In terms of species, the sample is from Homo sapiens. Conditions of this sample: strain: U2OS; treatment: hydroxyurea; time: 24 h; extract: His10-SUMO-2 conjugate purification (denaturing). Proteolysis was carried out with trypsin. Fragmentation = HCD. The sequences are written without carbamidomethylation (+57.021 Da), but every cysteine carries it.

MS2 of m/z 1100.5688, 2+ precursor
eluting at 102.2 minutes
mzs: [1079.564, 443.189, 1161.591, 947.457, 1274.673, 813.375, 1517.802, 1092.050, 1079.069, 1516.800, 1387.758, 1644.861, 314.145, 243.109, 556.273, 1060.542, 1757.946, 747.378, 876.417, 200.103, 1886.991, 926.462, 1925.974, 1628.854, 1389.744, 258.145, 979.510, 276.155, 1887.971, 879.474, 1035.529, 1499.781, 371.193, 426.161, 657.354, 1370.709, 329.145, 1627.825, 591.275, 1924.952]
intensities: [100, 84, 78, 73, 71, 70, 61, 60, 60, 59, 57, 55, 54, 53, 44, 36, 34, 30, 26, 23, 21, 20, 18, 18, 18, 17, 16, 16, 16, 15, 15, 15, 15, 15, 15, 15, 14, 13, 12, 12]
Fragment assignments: y2 = 276.155; y4 = 591.275; y5 = 747.378; y6 = 876.417; y7 = 947.457; y8 = 1060.542; y9 = 1161.591; y10 = 1274.673; y11 = 1387.758; y12 = 1516.800; y13 = 1644.861; y14 = 1757.946; y14²⁺ = 879.474; y15 = 1886.991; y16²⁺ = 979.510; b2 = 243.109; b3 = 314.145; b4 = 443.189; b5 = 556.273; b7 = 813.375; b8 = 926.462; y2-H2O = 258.145; y12-NH3 = 1499.781; y13-NH3 = 1627.825; b4-NH3 = 426.161; prec-NH3²⁺ = 1092.050; internal QA = 200.103; internal QAE = 329.145; internal ELQ = 371.193; y12+i = 1517.802
Proposed sequence: [Carbamyl]-AQAELQELLTIAERWEEK (99%)
Modifications: carbamylation on the N-terminus
Chemical formula: C96H154N26O33
Precursor mass error: +2.7 ppm
Protein match: Lysine-specific demethylase 5C (KDM5C, P41229)
Neutral mass: 2199.123 Da